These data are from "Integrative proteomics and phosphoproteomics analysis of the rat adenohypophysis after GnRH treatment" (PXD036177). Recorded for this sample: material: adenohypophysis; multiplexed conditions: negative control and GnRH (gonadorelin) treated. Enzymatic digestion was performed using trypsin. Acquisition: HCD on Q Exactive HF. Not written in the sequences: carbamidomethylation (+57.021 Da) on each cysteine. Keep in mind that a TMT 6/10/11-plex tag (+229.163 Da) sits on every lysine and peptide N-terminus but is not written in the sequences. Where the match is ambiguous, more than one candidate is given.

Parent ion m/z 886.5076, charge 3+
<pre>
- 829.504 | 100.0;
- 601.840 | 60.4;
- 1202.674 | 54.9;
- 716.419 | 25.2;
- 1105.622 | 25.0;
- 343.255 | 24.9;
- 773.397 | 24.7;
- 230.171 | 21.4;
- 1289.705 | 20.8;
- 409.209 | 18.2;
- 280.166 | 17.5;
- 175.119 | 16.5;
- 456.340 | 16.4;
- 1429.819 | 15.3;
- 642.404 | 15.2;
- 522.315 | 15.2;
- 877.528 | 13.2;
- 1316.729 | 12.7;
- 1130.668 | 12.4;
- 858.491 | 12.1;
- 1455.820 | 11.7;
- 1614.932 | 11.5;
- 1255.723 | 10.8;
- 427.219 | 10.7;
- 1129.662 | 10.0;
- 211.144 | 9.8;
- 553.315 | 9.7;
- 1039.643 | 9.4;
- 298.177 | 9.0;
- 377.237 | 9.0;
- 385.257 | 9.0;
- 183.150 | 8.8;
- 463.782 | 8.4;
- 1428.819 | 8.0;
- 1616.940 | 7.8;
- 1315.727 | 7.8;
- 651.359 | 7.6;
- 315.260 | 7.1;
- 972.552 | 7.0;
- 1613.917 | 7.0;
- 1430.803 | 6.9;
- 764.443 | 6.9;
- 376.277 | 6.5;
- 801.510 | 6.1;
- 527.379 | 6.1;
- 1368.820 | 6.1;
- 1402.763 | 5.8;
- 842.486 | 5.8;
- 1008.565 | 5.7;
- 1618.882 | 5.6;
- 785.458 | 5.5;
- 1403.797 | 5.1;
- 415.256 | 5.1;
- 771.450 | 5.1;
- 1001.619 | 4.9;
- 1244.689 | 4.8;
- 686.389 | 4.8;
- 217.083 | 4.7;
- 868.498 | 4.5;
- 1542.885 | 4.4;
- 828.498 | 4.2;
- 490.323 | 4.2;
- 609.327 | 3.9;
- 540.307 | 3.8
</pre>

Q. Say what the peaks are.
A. {"y1+ +R": 175.119, "y3+ +PL": 385.257, "y4+ +H": 522.315, "y5+ +E": 651.359, "y6+ +I": 764.443, "y7+ +L": 877.528, "y8+ +M": 1008.565, "y9+ +P": 1105.622, "y9++": 553.315, "y10+ +P": 1202.674, "y10++": 601.840, "y11+ +S": 1289.705, "b1+ +F": 377.237, "b4+ +PEL": 716.419, "b5+ +L": 829.504, "b7+ +PL": 1039.643, "b9+ +SE": 1255.723, "b11+ +LS": 1455.820, "a5+": 801.510, "internal-LP-CO": 183.150, "internal-LP": 211.144, "internal-SE": 217.083, "internal-PLS-H2O": 280.166, "internal-PLS": 298.177, "internal-PLSE": 427.219, "internal-PLSEL": 540.307, "cleaved tag": 230.171}

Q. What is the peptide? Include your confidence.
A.
#1 FPELLPLSELSPPMLIEHPLR (prob. 99%)
Another precursor seems to contribute: LIADESVSLLAAALR (2+, m/z 886.03): b2+ 456.340, b3+ 527.379, b4+ 642.404, b5+ 771.450, y11+ 1129.662, y12+ 1244.689, y13+ 1315.727